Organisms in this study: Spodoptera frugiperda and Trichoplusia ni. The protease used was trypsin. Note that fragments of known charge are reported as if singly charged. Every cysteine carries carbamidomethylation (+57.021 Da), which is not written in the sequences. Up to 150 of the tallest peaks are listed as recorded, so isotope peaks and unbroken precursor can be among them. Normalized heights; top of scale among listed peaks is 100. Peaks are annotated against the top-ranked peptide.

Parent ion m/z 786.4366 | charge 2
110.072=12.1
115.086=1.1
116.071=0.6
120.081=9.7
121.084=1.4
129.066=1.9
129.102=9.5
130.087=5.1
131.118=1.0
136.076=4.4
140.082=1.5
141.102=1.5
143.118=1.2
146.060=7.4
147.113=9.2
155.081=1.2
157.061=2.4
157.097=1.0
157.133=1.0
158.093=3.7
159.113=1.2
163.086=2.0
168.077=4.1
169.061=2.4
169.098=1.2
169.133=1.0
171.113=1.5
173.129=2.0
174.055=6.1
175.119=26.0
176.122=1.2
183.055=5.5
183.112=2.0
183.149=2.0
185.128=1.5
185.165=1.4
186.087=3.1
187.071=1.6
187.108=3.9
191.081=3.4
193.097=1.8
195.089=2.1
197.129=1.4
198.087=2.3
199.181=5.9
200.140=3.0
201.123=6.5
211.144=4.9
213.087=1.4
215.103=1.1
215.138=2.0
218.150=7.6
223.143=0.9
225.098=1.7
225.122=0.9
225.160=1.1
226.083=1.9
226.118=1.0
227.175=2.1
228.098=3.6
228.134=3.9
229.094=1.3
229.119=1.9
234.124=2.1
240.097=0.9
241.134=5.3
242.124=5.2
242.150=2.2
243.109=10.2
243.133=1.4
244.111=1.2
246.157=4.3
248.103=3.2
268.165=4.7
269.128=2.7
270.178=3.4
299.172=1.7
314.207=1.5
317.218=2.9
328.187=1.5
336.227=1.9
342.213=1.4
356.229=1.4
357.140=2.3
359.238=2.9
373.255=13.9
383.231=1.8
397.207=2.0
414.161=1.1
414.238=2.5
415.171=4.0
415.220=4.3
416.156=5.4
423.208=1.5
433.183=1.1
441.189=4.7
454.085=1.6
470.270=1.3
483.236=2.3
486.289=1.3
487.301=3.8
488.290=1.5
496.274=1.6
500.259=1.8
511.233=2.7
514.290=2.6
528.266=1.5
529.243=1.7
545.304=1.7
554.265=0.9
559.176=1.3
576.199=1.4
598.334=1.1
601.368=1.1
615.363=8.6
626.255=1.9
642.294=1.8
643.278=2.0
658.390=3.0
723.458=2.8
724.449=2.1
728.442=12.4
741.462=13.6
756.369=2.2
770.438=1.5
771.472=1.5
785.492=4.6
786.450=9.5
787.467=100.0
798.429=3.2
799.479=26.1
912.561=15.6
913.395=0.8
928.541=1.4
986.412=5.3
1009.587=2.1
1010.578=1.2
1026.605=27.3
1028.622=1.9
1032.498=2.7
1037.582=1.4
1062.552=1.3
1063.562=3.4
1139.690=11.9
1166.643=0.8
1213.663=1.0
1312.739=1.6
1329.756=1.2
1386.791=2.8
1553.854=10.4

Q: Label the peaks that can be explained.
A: [(157.133, "int LA-CO"), (158.093, "a2+"), (168.077, "b2-H2O+"), (169.061, "b2-NH3+"), (175.119, "y1+"), (176.122, "y1+ isotope"), (185.128, "int LA"), (186.087, "b2+"), (200.140, "int LN-CO"), (225.098, "b3-H2O+"), (226.083, "b3-NH3+"), (228.134, "int LN"), (242.150, "int LQ"), (243.109, "b3+"), (244.111, "b3+ isotope"), (246.157, "y2+"), (248.103, "int GW[+3.9949]"), (299.172, "int NLA"), (342.213, "y3-NH3+"), (359.238, "y3+"), (415.171, "b4-H2O+"), (416.156, "b4-NH3+"), (433.183, "b4+"), (470.270, "y4-NH3+"), (487.301, "y4+"), (529.243, "b5-NH3+"), (598.334, "y5-NH3+"), (615.363, "y5+"), (642.294, "b6-H2O+"), (643.278, "b6-NH3+"), (728.442, "y6+"), (756.369, "b7-NH3+"), (799.479, "y7+"), (912.561, "y8+"), (1009.587, "y9-NH3+"), (1026.605, "y9+"), (1139.690, "y10+"), (1312.739, "y11-NH3+"), (1329.756, "y11+"), (1386.791, "y12+")]

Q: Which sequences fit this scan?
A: QGGW[+3.9949]LNLALQQLAR (confidence 90%)

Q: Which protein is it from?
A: DNA-directed RNA polymerase subunit (LOC118275698, A0A9R0DDX0, Spodoptera frugiperda), residues 1177 to 1190; number of other genes with the same peptide: 1.

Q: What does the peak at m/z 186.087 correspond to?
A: The peak at m/z 186.087 comes from b2+, that is, the first 2 residues (QG), charge 1+.